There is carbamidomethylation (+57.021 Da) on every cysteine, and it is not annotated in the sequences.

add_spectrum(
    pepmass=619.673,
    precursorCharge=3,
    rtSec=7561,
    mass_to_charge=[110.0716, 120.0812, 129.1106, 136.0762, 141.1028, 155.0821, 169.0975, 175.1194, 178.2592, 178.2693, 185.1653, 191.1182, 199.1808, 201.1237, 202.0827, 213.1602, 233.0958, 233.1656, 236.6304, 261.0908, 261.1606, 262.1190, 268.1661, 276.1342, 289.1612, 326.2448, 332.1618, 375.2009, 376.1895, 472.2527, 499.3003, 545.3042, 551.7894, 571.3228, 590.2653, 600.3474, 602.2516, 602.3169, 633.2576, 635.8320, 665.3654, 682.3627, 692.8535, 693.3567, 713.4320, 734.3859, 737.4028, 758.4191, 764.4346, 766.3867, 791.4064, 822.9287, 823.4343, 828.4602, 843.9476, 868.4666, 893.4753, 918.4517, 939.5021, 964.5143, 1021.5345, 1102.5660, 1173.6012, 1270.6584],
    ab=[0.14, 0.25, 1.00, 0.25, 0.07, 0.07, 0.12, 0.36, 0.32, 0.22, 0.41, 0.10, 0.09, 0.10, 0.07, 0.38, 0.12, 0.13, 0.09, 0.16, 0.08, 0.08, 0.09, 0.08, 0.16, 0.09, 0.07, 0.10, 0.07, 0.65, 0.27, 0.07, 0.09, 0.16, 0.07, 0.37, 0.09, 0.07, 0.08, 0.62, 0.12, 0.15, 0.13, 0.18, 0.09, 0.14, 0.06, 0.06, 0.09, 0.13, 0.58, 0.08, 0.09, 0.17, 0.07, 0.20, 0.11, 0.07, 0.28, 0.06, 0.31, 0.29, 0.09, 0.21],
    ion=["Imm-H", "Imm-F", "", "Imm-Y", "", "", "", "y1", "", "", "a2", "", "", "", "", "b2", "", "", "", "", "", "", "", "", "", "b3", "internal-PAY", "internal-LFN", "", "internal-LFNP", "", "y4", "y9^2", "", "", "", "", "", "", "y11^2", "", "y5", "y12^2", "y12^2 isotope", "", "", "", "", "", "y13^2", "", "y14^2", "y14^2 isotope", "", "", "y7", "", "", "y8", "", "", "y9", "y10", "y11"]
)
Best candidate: VLLFNPAYASVHEQIR (confidence 0.99)
Mods: none | Elemental formula: C86H133N23O23 | Intensity explained: 46% | Cleavages seen: 11 of 15 | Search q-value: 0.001 | Protein: Probable glutathione S-transferase protein (RHE_CH01196, Q2KAY5) | Position in protein: 107-122 | Species: Rhizobium etli | Order not shown by the fragments: V1-L2, S10-V11, E13-I15

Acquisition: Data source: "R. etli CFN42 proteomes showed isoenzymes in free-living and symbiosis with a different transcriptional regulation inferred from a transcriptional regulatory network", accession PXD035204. Species of origin: Rhizobium etli CFN 42. The sample: strain: CFN42; material: free-living cells; setting: free-living culture; time: 6 h growth; medium: minimal medium with ammonium chloride and succinate. Proteolysis was carried out with trypsin. Instrument: LTQ, HCD.